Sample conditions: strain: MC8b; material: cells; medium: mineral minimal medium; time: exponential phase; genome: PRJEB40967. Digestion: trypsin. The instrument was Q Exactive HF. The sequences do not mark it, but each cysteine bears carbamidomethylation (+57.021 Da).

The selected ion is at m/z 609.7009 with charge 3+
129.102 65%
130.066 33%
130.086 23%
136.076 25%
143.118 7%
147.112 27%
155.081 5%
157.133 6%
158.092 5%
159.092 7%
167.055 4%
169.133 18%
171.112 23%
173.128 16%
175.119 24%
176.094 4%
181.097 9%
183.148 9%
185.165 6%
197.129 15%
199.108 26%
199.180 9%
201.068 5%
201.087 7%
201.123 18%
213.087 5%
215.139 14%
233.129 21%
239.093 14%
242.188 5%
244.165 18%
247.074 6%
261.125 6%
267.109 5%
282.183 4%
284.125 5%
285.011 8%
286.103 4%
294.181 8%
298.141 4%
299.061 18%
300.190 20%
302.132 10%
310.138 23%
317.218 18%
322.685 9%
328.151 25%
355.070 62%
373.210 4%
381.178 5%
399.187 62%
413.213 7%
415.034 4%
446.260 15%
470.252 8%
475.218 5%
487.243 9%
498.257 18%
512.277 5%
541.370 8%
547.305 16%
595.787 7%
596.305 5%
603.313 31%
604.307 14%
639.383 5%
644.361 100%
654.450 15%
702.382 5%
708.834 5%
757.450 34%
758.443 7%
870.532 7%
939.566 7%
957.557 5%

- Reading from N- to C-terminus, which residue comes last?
  K = lysine.

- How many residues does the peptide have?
  17 residues long.

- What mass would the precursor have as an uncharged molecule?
  1826.081 Da, found by subtracting 1.00728 from the m/z and multiplying the difference by 3.

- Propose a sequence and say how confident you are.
  1. LKSLVITDSILPTEAVK, probability 0.99

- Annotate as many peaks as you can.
  644.36 is y6, 129.10 is y1-H2O, 399.19 is internal PTEA, 757.45 is y7, 147.11 is y1, 328.15 is internal PTE, 130.09 is y1-NH3, 310.14 is internal PTE-H2O, 300.19 is y3-NH3, 498.26 is internal PTEAV, 317.22 is y3, 547.31 is y5, 446.26 is y4, 654.45 is b6, 322.69 is y6 2+, 541.37 is b5, 870.53 is b8, 939.57 is b9-H2O, 957.56 is b9, 242.19 is b2

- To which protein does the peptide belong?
  Ribose-phosphate pyrophosphokinase (prs, N0BFL2, Hyphomicrobium denitrificans), residues 263 to 279.

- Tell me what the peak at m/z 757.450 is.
  That peak, m/z 757.450, is y7: the last 7 residues (LPTEAVK), charge 1+.